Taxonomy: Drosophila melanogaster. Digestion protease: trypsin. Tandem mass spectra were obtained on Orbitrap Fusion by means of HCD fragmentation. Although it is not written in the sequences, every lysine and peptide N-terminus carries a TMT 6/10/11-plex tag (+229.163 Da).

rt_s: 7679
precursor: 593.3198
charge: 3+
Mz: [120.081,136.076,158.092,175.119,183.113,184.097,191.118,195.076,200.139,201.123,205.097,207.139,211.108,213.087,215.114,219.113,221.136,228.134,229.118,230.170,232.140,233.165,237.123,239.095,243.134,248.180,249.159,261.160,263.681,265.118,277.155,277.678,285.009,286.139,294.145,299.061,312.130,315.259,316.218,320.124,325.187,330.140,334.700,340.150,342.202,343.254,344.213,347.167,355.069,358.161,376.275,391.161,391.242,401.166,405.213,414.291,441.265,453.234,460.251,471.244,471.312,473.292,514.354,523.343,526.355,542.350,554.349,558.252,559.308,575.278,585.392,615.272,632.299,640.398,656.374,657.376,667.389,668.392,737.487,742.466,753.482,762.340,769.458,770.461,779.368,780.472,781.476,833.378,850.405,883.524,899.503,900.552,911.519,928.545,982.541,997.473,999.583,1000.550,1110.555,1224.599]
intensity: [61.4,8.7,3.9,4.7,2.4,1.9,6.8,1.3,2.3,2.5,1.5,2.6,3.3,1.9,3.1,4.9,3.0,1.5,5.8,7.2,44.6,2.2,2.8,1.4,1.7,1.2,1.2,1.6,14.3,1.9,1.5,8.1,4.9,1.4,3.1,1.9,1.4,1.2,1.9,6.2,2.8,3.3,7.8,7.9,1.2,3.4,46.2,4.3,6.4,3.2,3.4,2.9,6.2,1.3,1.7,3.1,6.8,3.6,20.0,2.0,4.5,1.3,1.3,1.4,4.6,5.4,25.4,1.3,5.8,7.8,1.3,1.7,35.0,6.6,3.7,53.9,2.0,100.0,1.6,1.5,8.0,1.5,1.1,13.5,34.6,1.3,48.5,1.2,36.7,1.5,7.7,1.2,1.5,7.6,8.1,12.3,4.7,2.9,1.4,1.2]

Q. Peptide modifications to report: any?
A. None.

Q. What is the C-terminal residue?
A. R (arginine).

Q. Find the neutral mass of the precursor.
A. Neutral mass: 1776.938 Da; formula: (m/z − 1.00728) × 3.

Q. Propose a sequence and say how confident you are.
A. NPLNLFAFGDIDGR
Certainty: very strong, 99%

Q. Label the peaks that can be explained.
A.
- Imm-F, 120.081
- y1-NH3, 158.092
- y1, 175.119
- internal FA-CO, 191.118
- internal LN-CO, 200.139
- internal DI-CO, 201.123
- internal FG, 205.097
- y2-NH3, 215.114
- internal FA, 219.113
- internal LN, 228.134
- internal DI, 229.118
- intact tag, 230.170
- y2, 232.140
- internal LF-CO, 233.165
- internal LF, 261.160
- internal GDI, 286.139
- a1, 316.218
- internal FGD, 320.124
- internal PLN, 325.187
- y3-NH3, 330.140
- b1, 344.213
- y3, 347.167
- internal AFGD, 391.161
- internal GDID, 401.166
- b2, 441.265
- y4, 460.251
- a3, 526.355
- b3, 554.349
- y5-NH3, 558.252
- y5, 575.278
- y6-NH3, 615.272
- y6, 632.299
- a4, 640.398
- internal PLNLFA, 656.374
- b4, 668.392
- a5, 753.482
- y7-NH3, 762.340
- y7, 779.368
- b5, 781.476
- y8-NH3, 833.378
- y8, 850.405
- a6, 900.552
- b6-NH3, 911.519
- b6, 928.545
- y9, 997.473
- b7, 999.583
- y10, 1110.555
- y11, 1224.599

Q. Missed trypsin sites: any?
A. The peptide contains none.

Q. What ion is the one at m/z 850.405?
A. That's y8 at m/z 850.405, in other words the last 8 residues (AFGDIDGR), charge 1+.

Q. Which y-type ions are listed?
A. y1, y2, y3, y4, y5, y6, y7, y8, y9, y10 and y11.